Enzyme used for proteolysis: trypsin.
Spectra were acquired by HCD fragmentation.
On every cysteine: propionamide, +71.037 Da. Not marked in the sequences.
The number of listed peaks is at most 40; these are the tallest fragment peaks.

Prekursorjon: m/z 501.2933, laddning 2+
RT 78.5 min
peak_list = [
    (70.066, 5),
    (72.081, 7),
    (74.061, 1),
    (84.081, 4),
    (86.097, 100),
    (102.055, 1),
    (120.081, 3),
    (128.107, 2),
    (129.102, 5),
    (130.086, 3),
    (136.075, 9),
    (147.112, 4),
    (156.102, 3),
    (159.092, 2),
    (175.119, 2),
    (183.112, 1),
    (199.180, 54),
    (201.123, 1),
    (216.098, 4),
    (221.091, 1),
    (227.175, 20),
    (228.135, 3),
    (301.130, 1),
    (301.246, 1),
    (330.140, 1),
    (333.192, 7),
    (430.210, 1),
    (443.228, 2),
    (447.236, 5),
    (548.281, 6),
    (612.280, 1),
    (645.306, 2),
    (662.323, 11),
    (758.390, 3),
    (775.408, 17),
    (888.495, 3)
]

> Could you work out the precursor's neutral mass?
The m/z less the proton mass (1.00728), all multiplied by 2, is 1000.572 Da.

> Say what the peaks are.
74.061 is immonium T | 84.081 is immonium K-NH3 | 86.097 is immonium L/I | 129.102 is y1-H2O | 130.086 is y1-NH3 | 147.112 is y1 | 159.092 is immonium W | 199.180 is a2 | 216.098 is int(NT) | 227.175 is b2 | 228.135 is int(LN) | 301.130 is int(NW) | 330.140 is int(NTN) | 333.192 is y2 | 430.210 is y3-NH3 | 443.228 is int(LNTN) | 447.236 is y3 | 548.281 is y4 | 662.323 is y5 | 758.390 is y6-NH3 | 775.408 is y6 | 888.495 is y7

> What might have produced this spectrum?
LLLNTNWK
Reliability: very high, 99%

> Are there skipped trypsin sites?
No site was missed.

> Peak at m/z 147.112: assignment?
m/z 147.112 is labelled y1, which refers to the last residue (K), charge 1+.